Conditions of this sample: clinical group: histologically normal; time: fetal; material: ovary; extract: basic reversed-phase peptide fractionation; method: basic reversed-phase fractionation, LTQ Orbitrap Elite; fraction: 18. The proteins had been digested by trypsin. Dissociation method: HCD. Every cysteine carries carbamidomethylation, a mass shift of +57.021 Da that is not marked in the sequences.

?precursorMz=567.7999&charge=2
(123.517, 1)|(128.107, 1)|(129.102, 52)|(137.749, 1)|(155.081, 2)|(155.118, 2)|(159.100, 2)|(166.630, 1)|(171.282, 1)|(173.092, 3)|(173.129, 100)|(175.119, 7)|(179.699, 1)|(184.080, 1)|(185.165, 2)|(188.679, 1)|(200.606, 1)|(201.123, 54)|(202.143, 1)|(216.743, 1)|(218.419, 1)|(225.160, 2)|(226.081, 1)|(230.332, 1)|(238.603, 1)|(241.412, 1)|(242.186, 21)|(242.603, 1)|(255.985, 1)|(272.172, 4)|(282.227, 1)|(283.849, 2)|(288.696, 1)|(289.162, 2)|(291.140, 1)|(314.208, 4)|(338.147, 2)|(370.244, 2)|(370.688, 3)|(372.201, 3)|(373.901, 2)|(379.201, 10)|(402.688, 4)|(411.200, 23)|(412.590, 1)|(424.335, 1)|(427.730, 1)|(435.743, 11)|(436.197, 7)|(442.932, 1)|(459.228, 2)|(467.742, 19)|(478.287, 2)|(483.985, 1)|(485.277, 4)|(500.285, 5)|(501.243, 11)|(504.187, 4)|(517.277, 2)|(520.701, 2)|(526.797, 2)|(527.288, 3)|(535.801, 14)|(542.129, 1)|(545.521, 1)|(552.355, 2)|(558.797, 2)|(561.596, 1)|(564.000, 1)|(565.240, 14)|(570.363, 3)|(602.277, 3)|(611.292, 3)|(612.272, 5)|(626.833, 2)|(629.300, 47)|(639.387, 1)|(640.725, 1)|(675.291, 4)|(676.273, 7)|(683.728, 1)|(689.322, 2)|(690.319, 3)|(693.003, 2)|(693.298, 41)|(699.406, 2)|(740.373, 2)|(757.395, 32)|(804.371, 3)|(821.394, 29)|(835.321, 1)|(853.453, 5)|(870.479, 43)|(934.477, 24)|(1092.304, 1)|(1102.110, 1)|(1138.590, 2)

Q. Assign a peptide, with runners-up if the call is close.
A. TVLKQEM(+15.99)NR, high, 99%

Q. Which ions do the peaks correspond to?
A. 173.129 (a2); 201.123 (b2); 629.300 (y5-CH4SO); 870.479 (y7-CH4SO); 693.298 (y5); 757.395 (y6-CH4SO); 821.394 (y6); 934.477 (y7); 411.200 (y6^2); 242.186 (int LK); 467.742 (y7^2); 565.240 (y4); 535.801 (precursor-CH4SO^2); 501.243 (y4-CH4SO); 435.743 (y7-CH4SO^2); 379.201 (y6-CH4SO^2); 175.119 (y1); 676.273 (y5-NH3); 436.197 (y3); 402.688 (y6-NH3^2); 314.208 (b3); 485.277 (y8-CH4SO^2); 675.291 (y5-H2O); 372.201 (y3-CH4SO); 804.371 (y6-NH3); 570.363 (b5); 370.244 (int LKQ); 459.228 (y7-NH3^2); 517.277 (y8^2); 338.147 (y5-H2O^2); 289.162 (y2); 699.406 (b6); 558.797 (precursor-H2O^2); 552.355 (b5-H2O)

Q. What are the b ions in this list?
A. b2, b3, b5 and b6.

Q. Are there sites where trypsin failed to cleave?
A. Missed sites: 1, after K4.

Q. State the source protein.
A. N-alpha-acetyltransferase 15, NatA auxiliary subunit (NAA15, Q9BXJ9), residues 732 to 740.

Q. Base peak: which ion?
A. The peak at m/z 173.129 comes from a2, that is, the first 2 residues (TV), charge 1+, minus CO.